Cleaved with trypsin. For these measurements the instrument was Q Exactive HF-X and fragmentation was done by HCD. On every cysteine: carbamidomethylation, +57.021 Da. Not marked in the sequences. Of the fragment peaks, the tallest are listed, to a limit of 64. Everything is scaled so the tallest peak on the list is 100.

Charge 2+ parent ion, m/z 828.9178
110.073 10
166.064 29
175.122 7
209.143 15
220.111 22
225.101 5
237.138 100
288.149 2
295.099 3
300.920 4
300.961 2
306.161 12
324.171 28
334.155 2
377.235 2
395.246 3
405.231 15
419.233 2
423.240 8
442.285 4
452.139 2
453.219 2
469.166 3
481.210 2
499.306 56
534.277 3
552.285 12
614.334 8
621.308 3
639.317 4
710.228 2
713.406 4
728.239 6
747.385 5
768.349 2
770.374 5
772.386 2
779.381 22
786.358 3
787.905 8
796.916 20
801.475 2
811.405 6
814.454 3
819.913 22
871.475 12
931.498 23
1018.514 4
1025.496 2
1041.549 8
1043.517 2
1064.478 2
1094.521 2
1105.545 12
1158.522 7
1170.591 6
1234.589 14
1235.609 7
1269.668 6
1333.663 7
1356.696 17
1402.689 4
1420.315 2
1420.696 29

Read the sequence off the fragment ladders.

Taking the precursor at m/z 828.9178 with its charge of 2+, we get a neutral mass of 1655.821 Da.

The y series is read from the C-terminus and starts from water plus a proton (19.018):
y1 175.122: +156.104 = R
y? 442.285: +267.163 = a gap, not read here
y? 499.306: +57.021 = G
y? 614.334: +115.028 = D
y? 713.406: +99.072 = V
y? 814.454: +101.048 = T
y? 871.475: +57.021 = G
y? 1018.514: +147.039 = M(+15.99)
y? 1105.545: +87.031 = S
y? 1234.589: +129.044 = E
y? 1333.663: +99.074 = V
y? 1420.696: +87.033 = S
MH+ - last y ion: 236.13 = tentatively H + V, order unknown

With a proton (1.007) as the starting point, the b ladder from the N-terminus reads:
b2 237.138: +236.131 = tentatively H + V, order unknown
b3 324.171: +87.033 = S
b4 423.240: +99.069 = V
b5 552.285: +129.045 = E
b6 639.317: +87.032 = S
b7 786.358: +147.041 = M(+15.99)
b? 1158.522: +372.164 = tentatively W + W

These steps get as far as <gap 236.131>SVESM(+15.99)GTVDG<gap 267.163>R, leaving the gaps open.

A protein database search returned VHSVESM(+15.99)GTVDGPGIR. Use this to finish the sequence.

VH accounts for the 236.131 gap (calc. 236.127).
PGI accounts for the 267.163 gap (calc. 267.158).
Peptide mass: 1655.794 Da (calculated).

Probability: 99%
Identified fragments: 237.14 (b2), 499.31 (y5), 1420.70 (y14), 324.17 (b3), 819.91 (p-H2O++), 779.38 (y15++), 796.92 (p-CH4SO++), 1356.70 (y14-CH4SO), 209.14 (a2), 405.23 (b4-H2O), 1234.59 (y12), 552.29 (b5), 306.16 (b3-H2O), 871.48 (y9), 1105.55 (y11), 110.07 (imm H), 423.24 (b4), 1041.55 (y11-CH4SO), 614.33 (y6), 1158.52 (b11), 175.12 (y1), 1333.66 (y13), 1170.59 (y12-CH4SO), 1269.67 (y13-CH4SO), 225.10 (internal HS), 747.39 (y15-CH4SO++), 770.37 (y15-H2O++), 1018.51 (y10), 442.29 (y4), 713.41 (y7), 639.32 (b6), 1402.69 (y14-H2O), 814.45 (y8), 534.28 (b5-H2O), 621.31 (b6-H2O), 786.36 (b7), 395.25 (a4), 453.22 (internal HSVE), 1094.52 (b11-CH4SO), 1025.50 (b10-H2O), 768.35 (b7-H2O)